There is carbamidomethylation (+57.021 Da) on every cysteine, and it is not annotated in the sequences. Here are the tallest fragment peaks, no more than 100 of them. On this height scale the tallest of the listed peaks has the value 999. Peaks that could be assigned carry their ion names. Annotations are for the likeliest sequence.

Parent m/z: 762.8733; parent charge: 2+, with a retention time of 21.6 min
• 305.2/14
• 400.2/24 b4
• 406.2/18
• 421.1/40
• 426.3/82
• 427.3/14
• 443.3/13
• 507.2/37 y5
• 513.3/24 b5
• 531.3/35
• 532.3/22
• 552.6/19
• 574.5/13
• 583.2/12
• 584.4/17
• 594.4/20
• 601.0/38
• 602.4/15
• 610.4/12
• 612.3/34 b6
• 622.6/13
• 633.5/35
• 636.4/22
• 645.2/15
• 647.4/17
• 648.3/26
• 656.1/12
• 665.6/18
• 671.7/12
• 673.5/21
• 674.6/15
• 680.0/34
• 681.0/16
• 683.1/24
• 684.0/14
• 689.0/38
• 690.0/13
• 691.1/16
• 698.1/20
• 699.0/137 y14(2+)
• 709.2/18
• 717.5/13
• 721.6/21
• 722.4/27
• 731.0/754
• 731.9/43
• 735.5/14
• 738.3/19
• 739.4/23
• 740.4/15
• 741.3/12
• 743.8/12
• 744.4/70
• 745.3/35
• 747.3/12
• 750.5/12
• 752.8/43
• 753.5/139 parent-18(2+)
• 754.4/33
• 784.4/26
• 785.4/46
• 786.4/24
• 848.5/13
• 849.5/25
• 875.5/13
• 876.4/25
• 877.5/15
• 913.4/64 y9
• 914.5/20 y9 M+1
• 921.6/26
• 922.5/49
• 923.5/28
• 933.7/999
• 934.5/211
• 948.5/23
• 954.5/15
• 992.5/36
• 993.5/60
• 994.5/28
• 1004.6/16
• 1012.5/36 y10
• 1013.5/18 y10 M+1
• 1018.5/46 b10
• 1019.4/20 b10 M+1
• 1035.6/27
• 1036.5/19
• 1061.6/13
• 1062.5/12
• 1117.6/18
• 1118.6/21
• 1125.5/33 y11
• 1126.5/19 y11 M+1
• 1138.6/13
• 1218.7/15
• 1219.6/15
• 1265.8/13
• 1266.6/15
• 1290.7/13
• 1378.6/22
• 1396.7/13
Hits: {"KGVDIVGM(ox)SDM(ox)GGVK": "90%"}
Modified residues: oxidation on M8 and oxidation on M11
Molecular formula: C62H109N17O23S2
Precursor error: -0.2 ppm
Matched intensity: 14%
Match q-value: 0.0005
Organism: Chlamydomonas reinhardtii
Observed mass: 1523.732 Da
Residues the ladder does not order: G2-D4, G7-D10, M11-K15

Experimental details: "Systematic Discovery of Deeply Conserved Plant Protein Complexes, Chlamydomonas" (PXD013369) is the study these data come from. The sample comes from Chlamydomonas reinhardtii. Conditions of this sample: run type: fraction series; material: whole cells; fraction: 50. The enzyme used for digestion was trypsin. The spectra were recorded with CID fragmentation. Low-resolution MS/MS; allow 0.5 m/z on fragment masses.